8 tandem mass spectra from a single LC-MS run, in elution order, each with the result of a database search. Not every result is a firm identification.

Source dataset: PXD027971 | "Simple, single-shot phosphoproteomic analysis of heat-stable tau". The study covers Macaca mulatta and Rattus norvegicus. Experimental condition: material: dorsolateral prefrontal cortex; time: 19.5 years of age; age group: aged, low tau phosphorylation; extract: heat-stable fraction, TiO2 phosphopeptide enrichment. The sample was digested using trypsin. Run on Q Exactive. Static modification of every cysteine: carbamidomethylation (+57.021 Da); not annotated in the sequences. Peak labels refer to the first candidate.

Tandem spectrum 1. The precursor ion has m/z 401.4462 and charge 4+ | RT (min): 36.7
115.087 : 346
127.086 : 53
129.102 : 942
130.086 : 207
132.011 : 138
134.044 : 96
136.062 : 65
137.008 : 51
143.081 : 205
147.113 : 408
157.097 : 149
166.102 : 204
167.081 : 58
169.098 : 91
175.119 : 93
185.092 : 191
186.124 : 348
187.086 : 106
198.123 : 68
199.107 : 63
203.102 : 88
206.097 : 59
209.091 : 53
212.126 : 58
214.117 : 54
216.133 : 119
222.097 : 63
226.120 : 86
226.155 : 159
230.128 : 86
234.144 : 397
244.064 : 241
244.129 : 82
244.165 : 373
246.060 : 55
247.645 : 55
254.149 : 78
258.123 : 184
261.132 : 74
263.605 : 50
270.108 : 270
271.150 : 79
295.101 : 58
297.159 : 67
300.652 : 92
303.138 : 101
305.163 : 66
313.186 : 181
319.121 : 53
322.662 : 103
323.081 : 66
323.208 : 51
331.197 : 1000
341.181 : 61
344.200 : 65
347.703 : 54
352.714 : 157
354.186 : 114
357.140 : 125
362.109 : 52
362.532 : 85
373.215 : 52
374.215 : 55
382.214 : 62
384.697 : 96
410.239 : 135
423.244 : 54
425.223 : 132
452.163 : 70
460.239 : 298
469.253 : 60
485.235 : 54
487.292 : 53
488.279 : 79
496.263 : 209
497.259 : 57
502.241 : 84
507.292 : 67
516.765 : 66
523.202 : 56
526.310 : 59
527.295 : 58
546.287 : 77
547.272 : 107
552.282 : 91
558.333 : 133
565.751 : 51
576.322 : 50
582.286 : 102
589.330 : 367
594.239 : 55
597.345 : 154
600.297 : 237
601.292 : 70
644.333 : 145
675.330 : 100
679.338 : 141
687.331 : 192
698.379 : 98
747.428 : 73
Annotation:
ion	m/z
y1	147.113
y2	234.144
y3	331.197
y3++	166.102
y6	600.297
y6++	300.652
y7	687.331
b2	143.081
b5	594.239
b9++	502.241
y1-H2O	129.102
y1-NH3	130.086
y2-H2O	216.133
y3-H2O	313.186
y3-H2O++	157.097
y5-H2O	485.235
y6-H2O	582.286
b5-H3PO4	496.263
b6-H3PO4++	297.159
a2	115.087
internal-PGD	270.108
internal-PPK	323.208
internal-SPGD	357.140
internal-PPKS	410.239
internal-NRT[+79.9663]	452.163
internal-PPKSP	507.292
internal-ANRT[+79.9663]	523.202
Rank 1: AANRT[+79.9663]PPKSPGDPSK (confidence 98%)
Calculated monoisotopic mass: 1601.7563 Da; Precursor error: -0.4 ppm; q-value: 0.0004

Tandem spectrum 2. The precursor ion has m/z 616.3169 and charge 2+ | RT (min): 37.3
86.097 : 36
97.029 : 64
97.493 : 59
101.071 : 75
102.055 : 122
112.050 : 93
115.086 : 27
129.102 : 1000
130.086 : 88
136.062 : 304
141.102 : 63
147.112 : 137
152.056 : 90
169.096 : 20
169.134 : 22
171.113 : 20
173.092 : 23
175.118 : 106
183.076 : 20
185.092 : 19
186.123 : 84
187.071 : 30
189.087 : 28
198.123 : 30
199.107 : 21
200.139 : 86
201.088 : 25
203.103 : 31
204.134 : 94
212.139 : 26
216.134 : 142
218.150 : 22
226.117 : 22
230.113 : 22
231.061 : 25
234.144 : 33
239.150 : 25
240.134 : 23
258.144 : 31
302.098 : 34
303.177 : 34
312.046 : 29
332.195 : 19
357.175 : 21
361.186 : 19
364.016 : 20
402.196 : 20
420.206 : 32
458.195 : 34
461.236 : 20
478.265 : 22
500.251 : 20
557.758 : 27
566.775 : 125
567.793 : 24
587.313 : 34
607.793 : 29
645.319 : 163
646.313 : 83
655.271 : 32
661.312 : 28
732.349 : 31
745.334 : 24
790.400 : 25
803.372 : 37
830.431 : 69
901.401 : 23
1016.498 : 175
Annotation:
ion	m/z
y1	147.112
y2	204.134
y4	420.206
y6	645.319
y8	830.431
y10	1016.498
b2	216.134
b4	402.196
b6	587.313
y1-H2O	129.102
y1-NH3	130.086
y2-H2O	186.123
b2-H2O	198.123
b2-NH3	199.107
Imm-Q	101.071
Imm-E	102.055
Rank 1: SKGEGKPQSEGK (confidence 99%)
Calculated monoisotopic mass: 1230.6204 Da; Precursor error: -1.0 ppm; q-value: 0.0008
Further peaks fit a co-eluting peptide: DDAQAAEAEANK/2 at m/z 616.77, with b2 231.061, b3 302.098, y3 332.195, y4 461.236, y6 661.312, y7 732.349

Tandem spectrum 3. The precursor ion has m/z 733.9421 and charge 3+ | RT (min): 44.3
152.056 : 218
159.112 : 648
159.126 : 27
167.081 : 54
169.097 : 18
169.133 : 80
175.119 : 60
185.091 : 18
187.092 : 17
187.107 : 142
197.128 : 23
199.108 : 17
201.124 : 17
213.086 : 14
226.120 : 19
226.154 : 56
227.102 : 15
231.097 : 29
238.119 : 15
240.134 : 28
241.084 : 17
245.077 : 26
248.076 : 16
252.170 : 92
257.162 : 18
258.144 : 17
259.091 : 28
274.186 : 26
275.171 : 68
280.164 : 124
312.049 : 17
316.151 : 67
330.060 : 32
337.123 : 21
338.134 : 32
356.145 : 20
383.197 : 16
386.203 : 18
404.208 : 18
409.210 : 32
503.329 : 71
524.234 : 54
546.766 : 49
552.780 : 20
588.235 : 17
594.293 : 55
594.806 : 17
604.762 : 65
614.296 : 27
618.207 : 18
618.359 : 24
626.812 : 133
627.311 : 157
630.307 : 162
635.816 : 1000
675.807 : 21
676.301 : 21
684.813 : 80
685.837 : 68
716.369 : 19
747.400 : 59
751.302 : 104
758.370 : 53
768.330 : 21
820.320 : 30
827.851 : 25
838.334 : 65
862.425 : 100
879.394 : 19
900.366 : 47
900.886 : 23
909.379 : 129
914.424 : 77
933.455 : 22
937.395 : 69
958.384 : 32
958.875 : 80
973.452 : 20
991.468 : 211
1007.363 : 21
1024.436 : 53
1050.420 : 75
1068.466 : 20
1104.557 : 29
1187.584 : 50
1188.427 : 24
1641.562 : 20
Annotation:
ion	m/z
y2	275.171
y3	404.208
y5	630.307
y17++	1007.363
b2	187.107
b9	937.395
b10	1024.436
y2-H2O	257.162
y2-NH3	258.144
y3-H2O	386.203
y17-H3PO4++	958.384
b2-H2O	169.097
a2	159.112
internal-PEE-H2O	338.134
internal-PEE	356.145
Rank 1: SVYSDRGGDSPDS[+79.9663]S[+79.9663]PEEQK (confidence 55%); or SVYSDRGGDS[+79.9663]PDSS[+79.9663]PEEQK (confidence 30%); or SVYSDRGGDS[+79.9663]PDS[+79.9663]SPEEQK (confidence 5%)
The site of the modification is ambiguous.

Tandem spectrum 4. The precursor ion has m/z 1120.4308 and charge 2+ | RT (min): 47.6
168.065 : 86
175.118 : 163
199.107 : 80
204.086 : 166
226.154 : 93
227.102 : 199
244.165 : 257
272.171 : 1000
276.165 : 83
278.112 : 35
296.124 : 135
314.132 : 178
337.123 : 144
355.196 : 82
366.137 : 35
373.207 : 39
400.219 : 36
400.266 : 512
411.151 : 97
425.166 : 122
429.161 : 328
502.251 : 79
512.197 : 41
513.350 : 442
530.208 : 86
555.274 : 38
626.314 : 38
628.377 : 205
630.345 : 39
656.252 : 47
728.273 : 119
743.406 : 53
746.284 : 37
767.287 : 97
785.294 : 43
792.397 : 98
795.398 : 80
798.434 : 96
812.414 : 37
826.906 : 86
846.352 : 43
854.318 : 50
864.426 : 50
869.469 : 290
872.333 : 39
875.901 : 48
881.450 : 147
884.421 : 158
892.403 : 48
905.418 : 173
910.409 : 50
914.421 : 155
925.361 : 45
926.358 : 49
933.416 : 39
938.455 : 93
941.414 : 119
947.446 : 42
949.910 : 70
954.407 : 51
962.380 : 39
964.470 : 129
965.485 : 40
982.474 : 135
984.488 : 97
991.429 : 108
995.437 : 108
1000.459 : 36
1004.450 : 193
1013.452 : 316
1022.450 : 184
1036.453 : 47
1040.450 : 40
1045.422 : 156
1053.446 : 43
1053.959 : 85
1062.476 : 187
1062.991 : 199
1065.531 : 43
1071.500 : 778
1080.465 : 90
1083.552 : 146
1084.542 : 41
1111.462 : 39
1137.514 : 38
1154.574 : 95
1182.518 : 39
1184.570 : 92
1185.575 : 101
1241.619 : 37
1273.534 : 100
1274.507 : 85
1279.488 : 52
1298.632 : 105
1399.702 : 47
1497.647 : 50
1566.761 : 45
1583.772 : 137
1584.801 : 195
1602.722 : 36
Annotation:
ion	m/z
y1	175.118
y2	272.171
y3	400.266
y4	513.350
y5	628.377
y6	743.406
y7	910.409
y10	1279.488
b3	314.132
b5	530.208
b7	746.284
y9-H3PO4	1080.465
y14-H3PO4	1497.647
b3-H2O	296.124
b4-H2O	425.166
b5-H2O	512.197
b7-H2O	728.273
b8-H2O	785.294
b9-H2O	872.333
internal-PESD	429.161
Rank 1: ESPESDTGSATTS[+79.9663]S[+79.9663]DDIKPR (confidence 65%); or ESPESDTGSATT[+79.9663]SS[+79.9663]DDIKPR (confidence 20%); or ESPESDTGSAT[+79.9663]TSS[+79.9663]DDIKPR (confidence 5%)
The site of the modification is ambiguous.

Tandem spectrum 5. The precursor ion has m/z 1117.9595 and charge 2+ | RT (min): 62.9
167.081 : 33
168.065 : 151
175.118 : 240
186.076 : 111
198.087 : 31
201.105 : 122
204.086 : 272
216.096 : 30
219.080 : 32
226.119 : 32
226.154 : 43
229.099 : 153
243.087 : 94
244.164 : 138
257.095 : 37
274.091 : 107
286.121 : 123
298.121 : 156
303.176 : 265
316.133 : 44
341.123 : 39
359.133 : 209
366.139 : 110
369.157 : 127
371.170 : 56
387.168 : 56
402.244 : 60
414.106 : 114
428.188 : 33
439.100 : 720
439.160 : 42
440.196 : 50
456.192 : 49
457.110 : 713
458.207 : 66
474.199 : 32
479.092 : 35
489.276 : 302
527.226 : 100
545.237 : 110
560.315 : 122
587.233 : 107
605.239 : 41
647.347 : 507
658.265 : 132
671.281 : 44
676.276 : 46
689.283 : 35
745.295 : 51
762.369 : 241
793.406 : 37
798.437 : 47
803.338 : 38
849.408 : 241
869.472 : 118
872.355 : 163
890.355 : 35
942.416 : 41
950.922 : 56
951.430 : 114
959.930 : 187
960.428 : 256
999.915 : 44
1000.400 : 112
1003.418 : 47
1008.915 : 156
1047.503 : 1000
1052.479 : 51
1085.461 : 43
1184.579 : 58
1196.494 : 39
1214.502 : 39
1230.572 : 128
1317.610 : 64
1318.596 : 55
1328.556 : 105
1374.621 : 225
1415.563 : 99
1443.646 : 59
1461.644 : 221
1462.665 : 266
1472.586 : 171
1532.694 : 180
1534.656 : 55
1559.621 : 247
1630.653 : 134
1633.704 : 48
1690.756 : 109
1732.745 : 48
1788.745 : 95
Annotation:
ion	m/z
y1	175.118
y2	303.176
y3	402.244
y4	489.276
y5	560.315
y6	647.347
y7	762.369
y8	849.408
y10	1047.503
y11	1214.502
y12	1328.556
y13	1415.563
y14	1472.586
y15	1559.621
y16	1630.653
y18	1788.745
y20++	1008.915
b2	219.080
b3	316.133
b6	605.239
b7	676.276
y11-H2O	1196.494
y12-H3PO4	1230.572
y13-H3PO4	1317.610
y14-H3PO4	1374.621
y15-H3PO4	1461.644
y16-H3PO4	1532.694
y18-H3PO4	1690.756
y20-H3PO4++	959.930
y20-H2O++	999.915
y20-NH3++	1000.400
b3-H2O	298.121
b6-H2O	587.233
b7-H2O	658.265
b8-H2O	745.295
internal-ASG-H2O	198.087
internal-PM-CO	201.105
internal-ASG	216.096
internal-PM	229.099
internal-PMG	286.121
internal-PMGT	387.168
internal-PMGTA	458.207
internal-PMGTAS	545.237
y20-H3PO4++ M+1	960.428
Rank 1: MSPMGTASGSNS[+79.9663]PTSDSASVQR (confidence 99%)
Calculated monoisotopic mass: 2233.8981 Da; Precursor error: +2.8 ppm; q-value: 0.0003

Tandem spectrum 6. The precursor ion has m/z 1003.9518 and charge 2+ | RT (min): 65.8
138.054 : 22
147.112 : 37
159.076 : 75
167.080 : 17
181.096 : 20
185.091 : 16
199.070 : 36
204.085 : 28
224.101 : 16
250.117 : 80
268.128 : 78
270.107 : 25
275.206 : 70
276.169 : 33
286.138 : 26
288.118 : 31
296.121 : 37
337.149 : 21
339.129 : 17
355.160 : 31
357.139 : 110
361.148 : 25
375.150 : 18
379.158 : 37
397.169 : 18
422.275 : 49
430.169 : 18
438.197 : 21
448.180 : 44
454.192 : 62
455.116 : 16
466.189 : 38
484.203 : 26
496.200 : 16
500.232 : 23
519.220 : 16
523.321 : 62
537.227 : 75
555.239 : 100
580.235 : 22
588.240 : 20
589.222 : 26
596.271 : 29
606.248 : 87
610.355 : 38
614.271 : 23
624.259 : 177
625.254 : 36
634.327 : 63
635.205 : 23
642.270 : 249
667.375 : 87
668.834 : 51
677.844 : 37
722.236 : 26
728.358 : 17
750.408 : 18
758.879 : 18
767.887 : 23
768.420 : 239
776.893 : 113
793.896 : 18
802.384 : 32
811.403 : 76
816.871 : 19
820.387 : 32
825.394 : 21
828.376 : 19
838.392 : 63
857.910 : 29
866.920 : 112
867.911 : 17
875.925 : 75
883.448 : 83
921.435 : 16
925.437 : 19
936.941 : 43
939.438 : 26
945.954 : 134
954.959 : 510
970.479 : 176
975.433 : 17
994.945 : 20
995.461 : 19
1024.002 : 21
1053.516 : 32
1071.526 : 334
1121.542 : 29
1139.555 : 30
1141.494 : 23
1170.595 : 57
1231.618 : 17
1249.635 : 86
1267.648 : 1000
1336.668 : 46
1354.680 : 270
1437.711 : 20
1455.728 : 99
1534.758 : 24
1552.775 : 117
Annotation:
ion	m/z
y1	147.112
y2	275.206
y3	422.275
y4	523.321
y5	610.355
y6	667.375
y7	768.420
y8	883.448
y9	970.479
y10	1071.526
y11	1170.595
y12	1267.648
y12++	634.327
y13	1354.680
y13++	677.844
y14	1455.728
y15	1552.775
y15++	776.893
b2	159.076
b3	288.118
b4	455.116
y7-H2O	750.408
y10-H2O	1053.516
y12-H2O	1249.635
y13-H2O	1336.668
y13-H2O++	668.834
y14-H2O	1437.711
y15-H2O	1534.758
y15-H2O++	767.887
y16-H3PO4++	811.403
y17-H3PO4++	875.925
b3-H2O	270.107
b4-H3PO4	357.139
b5-H3PO4	454.192
b6-H3PO4	555.239
b6-H2O	635.205
b7-H3PO4	642.270
b7-H2O	722.236
b9-H3PO4	838.392
b10-H3PO4	939.438
b12-H3PO4	1141.494
precursor-H3PO4++	954.959
precursor-H2O++	994.945
internal-SP-H2O	167.080
internal-SP	185.091
internal-PTS-H2O	268.128
internal-FK	276.169
internal-PTS	286.138
internal-PVTSD	500.232
Rank 1: SAES[+79.9663]PTSPVTSDTGSTFKK (confidence 99%)
Calculated monoisotopic mass: 2005.8881 Da; Precursor error: +0.4 ppm; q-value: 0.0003

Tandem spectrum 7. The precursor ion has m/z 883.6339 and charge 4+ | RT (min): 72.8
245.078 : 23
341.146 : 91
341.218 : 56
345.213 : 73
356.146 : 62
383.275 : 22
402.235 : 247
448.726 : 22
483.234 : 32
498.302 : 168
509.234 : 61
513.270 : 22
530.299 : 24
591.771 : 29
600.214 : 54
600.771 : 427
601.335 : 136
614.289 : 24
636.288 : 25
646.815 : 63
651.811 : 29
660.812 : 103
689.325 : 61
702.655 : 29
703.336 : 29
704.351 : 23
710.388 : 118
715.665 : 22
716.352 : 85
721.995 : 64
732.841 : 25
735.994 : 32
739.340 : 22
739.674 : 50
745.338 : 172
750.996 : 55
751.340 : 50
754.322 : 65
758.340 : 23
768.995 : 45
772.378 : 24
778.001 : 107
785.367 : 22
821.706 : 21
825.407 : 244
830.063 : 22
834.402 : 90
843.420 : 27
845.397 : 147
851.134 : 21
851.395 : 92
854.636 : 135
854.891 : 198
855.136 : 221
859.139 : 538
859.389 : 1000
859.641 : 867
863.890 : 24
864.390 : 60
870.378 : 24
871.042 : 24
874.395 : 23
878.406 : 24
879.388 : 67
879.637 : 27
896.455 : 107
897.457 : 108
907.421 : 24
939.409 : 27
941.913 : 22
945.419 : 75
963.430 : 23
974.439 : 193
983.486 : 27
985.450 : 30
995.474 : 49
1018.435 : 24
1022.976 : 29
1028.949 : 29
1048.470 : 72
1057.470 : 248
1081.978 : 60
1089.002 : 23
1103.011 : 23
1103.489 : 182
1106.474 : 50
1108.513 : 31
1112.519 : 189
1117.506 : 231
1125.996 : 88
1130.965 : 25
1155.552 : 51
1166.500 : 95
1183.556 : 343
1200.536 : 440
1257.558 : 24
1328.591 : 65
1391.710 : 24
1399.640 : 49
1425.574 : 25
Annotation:
ion	m/z
y3	345.213
y4	402.235
y5	530.299
y6	601.335
y7	716.352
y8	845.397
y9	974.439
y10	1103.489
y11	1200.536
y11++	600.771
y12++	636.288
y13	1328.591
y14	1399.640
y17++	907.421
y21++	1106.474
b3	383.275
b4	498.302
b6	710.388
b7	825.407
b8	896.455
b8++	448.726
b9	983.486
b10	1112.519
b11	1183.556
b12++	660.812
b13++	689.325
b14++	732.841
b21++	1130.965
b21+++	754.322
b22++	1166.500
b22+++	778.001
b26+++	939.409
y5-NH3	513.270
y11-H2O++	591.771
y18-H3PO4++	941.913
y19-H3PO4++	985.450
y20-H3PO4++	1028.949
y21-H3PO4++	1057.470
y22-H3PO4++	1125.996
b9-H2O++	483.234
b12-H2O++	651.811
b21-H3PO4++	1081.978
b22-H3PO4++	1117.506
precursor-H3PO4++++	859.139
precursor-NH3++++	879.388
internal-ED	245.078
internal-PEE	356.146
internal-PEEED	600.214
precursor-H3PO4++++ M+1	859.389
precursor-H3PO4++++ M+2	859.641
precursor-NH3++++ M+1	879.637
b8 M+1	897.457
Rank 1: LLRDPDDASEAHGSSS[+79.9663]REEAGAPEEEDAQGPTK (confidence 60%); or LLRDPDDASEAHGSS[+79.9663]SREEAGAPEEEDAQGPTK (confidence 35%)
The site of the modification is ambiguous.

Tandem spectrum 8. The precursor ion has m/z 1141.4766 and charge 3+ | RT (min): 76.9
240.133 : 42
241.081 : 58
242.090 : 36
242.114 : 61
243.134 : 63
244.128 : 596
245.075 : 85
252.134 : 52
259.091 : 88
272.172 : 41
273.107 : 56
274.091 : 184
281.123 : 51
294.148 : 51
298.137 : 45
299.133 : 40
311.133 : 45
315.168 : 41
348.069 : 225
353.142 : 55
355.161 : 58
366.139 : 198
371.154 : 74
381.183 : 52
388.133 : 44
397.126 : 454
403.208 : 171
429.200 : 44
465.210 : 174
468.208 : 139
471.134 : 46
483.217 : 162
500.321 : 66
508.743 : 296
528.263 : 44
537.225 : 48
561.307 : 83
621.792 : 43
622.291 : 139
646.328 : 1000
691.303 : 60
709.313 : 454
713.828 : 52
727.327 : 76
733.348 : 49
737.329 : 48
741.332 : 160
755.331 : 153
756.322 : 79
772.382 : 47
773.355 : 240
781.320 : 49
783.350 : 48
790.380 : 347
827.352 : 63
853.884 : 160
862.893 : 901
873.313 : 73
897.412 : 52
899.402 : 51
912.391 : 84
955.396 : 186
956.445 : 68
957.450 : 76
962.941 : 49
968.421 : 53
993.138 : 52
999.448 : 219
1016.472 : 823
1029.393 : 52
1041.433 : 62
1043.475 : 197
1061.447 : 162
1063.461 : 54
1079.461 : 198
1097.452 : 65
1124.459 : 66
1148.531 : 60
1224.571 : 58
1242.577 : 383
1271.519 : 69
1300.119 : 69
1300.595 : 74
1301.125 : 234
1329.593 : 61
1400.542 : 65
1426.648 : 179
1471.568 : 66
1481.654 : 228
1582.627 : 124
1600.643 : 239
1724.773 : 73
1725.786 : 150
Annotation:
ion	m/z
y2	244.128
y3	381.183
y6	646.328
y7	733.348
y8	790.380
y10	1016.472
y10++	508.743
y12	1242.577
y12++	621.792
y13	1329.593
y14	1426.648
y14++	713.828
y18	1724.773
y18++	862.893
y20++	962.941
b2	243.134
b4	429.200
b5	528.263
y8-H2O	772.382
y8-NH3	773.355
y10-NH3	999.448
y12-H2O	1224.571
y18-H2O++	853.884
b8-H3PO4	783.350
b9-H3PO4	912.391
b10-H3PO4	1041.433
b12-H3PO4	1271.519
b13-H3PO4	1400.542
b15-H3PO4	1600.643
internal-EE-H2O	241.081
internal-PGS	242.114
internal-DE	245.075
internal-EE	259.091
internal-AEP	298.137
internal-PGSG	299.133
internal-AEPG	355.161
internal-EPGS	371.154
internal-PPAH	403.208
internal-PEGSP	468.208
internal-PGSGPS	483.217
y18 M+1	1725.786
Rank 1: LEEGVAS[+79.9663]DEETEEAEPGSGPSPEPEGSPPAHPQ (confidence 65%); or LEEGVASDEET[+79.9663]EEAEPGSGPSPEPEGSPPAHPQ (confidence 30%)
The site of the modification is ambiguous.